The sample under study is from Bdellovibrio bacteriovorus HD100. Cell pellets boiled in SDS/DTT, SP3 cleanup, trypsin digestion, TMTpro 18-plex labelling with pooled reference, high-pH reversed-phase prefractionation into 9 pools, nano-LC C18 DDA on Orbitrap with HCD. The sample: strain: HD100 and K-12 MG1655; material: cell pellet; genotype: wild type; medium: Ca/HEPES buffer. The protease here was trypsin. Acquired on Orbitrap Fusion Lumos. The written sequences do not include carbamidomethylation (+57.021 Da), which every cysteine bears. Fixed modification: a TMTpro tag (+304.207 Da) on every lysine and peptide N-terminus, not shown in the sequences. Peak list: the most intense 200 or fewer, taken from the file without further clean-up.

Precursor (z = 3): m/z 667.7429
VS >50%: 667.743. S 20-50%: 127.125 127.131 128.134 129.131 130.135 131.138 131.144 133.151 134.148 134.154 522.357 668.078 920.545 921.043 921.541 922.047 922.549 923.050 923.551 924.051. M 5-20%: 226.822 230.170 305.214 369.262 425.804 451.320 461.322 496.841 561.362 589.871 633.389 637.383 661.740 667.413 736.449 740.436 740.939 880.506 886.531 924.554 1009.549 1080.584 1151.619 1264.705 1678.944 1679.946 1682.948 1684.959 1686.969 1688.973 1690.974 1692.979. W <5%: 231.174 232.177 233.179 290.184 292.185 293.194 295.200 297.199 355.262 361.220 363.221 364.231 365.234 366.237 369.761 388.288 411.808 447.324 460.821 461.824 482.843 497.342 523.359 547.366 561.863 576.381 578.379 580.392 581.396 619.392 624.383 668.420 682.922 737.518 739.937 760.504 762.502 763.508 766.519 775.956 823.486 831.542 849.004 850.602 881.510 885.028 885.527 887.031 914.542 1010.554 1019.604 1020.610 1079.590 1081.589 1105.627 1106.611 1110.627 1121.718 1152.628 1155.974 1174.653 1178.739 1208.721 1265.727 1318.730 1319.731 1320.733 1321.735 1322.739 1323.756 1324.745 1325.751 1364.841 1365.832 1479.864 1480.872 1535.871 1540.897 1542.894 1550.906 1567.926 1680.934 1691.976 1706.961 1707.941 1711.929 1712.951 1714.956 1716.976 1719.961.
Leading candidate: KLAAEGSVDAK - 99%
PTMs: only the fixed ones; Monoisotopic mass: 2000.2088 Da; Error: -1.0 ppm; Explained intensity: 63%; Backbone bonds with an ion: 10 of 10; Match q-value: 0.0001; Taxon: Bdellovibrio bacteriovorus; Observed mass: 2000.207 Da
Fragment assignments:
reporter ion	127.125
reporter ion	127.131
reporter ion	128.134
reporter ion	129.131
reporter ion	130.135
reporter ion	131.138
reporter ion	131.144
reporter ion	133.151
reporter ion	134.148
reporter ion	134.154
cleaved tag	305.214
b1^2	369.262
b1^2 iso1	369.761
b2^2	425.804
y1	451.320
b3^2	461.322
b3^2 iso1	461.824
b4^2	496.841
b4^2 iso1	497.342
y2	522.357
y2 iso1	523.359
b5^2	561.362
b5^2 iso1	561.863
b6^2	589.871
b7-H2O^2	624.383
b7^2	633.389
y3	637.383
precursor-H2O^3	661.740
precursor^3	667.743
precursor^3 iso1	668.078
b8^2	682.922
y4	736.449
b1	737.518
b9^2	740.436
b9^2 iso1	740.939
b10^2	775.956
y5	823.486
b2	850.602
y6	880.506
y6 iso1	881.510
y7	1009.549
y7 iso1	1010.554
y8	1080.584
y8 iso1	1081.589
b5	1121.718
y9	1151.619
y9 iso1	1152.628
b6	1178.739
y10	1264.705
b8	1364.841
b9	1479.864
b9 iso1	1480.872
b10	1550.906